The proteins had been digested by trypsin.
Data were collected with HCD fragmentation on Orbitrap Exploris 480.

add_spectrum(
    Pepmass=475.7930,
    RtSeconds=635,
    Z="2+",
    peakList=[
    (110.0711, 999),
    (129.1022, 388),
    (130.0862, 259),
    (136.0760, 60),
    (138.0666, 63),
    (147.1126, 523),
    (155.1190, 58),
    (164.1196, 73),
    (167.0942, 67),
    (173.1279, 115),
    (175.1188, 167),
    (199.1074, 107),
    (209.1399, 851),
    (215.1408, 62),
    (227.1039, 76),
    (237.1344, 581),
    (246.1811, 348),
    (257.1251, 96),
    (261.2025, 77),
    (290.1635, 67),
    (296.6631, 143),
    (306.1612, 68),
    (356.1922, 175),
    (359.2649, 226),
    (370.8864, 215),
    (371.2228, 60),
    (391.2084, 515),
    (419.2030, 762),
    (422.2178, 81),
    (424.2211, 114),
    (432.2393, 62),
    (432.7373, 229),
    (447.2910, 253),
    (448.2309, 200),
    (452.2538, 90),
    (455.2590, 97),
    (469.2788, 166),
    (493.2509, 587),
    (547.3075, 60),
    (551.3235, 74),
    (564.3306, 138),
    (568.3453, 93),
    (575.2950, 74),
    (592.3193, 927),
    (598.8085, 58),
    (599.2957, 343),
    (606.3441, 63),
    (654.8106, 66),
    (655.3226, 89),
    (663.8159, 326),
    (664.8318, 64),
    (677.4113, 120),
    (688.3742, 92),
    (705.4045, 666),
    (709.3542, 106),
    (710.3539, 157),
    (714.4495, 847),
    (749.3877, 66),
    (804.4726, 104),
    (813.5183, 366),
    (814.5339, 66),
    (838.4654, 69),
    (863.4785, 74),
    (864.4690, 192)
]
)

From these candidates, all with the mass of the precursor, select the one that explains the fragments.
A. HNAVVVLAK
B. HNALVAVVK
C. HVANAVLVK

It's C: HVANAVLVK. Tally of matched b and y ions: 4 for A, 6 for B and 12 for C.

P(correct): 0.99
Peaks accounted for:
147.1126	y1
246.1811	y2
359.2649	y3
714.4495	y7
813.5183	y8
237.1344	b2
422.2178	b4
493.2509	b5
592.3193	b6
296.6631	b6(2+)
705.4045	b7
804.4726	b8
129.1022	y1-H2O
130.0862	y1-NH3
290.1635	b3-H2O
575.2950	b6-NH3
688.3742	b7-NH3
209.1399	a2
677.4113	a7
257.1251	internal-ANA
356.1922	internal-VANA
110.0711	immonium H